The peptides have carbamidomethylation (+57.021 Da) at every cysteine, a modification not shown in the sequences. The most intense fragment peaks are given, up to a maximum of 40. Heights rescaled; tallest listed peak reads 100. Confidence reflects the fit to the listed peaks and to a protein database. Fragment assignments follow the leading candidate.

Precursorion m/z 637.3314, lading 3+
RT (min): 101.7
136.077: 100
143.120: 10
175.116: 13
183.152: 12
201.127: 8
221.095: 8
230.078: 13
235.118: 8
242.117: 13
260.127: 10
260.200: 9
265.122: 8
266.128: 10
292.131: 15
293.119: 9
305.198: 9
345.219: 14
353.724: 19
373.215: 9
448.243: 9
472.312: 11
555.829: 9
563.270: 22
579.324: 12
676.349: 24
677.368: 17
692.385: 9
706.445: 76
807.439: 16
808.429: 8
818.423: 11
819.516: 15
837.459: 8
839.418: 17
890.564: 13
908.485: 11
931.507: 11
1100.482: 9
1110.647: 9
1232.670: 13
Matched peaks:
175.116,y1 +R
448.243,y3 +CI
563.270,y4 +D
676.349,y5 +I
839.418,y6 +Y
837.459,b8
908.485,b9 +A
201.127,a2
136.077,imm(Y)
Hits:
#1 LDSIHSLAAYYIDCIR: good
Mods: only the fixed ones
Chemical formula: C85H132N22O26S
Monoisotopic mass: 1908.9404 Da
Error: +16.7 ppm
Explained intensity: 34%
Cleavages seen: 7 of 15
Protein: Fatty acid synthase (FASN, P49327)
Location: 2279-2294
Precursor neutral mass: 1908.972 Da
Termini: one end was not made by the enzyme
Order taken from the database: L1-A8, C14-I15

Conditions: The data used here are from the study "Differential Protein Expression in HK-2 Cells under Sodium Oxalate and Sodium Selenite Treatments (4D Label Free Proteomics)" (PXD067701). The sample was taken from Homo sapiens. Conditions of this sample: strain: HK-2; material: cells; treatment: sodium oxalate. Digest: trypsin. The spectra come from Q Exactive, and fragmentation was by HCD.